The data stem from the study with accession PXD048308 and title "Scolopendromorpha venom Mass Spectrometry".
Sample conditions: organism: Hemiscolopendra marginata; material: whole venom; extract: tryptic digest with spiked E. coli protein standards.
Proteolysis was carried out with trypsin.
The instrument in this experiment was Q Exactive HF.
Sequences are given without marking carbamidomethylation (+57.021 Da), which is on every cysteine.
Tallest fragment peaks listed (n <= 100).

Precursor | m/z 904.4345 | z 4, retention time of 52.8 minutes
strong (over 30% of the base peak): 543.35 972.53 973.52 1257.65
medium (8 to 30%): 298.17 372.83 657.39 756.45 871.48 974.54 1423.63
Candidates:
  LGENVYAGSYPDPLSTAASDWYGEVTDVNPSIVK - low
Observed mass: 3613.709 Da
What each peak is: 972.53 y9; 543.35 y5; 1257.65 y12; 657.39 y6; 756.45 y7; 871.48 y8; 298.17 PLS internal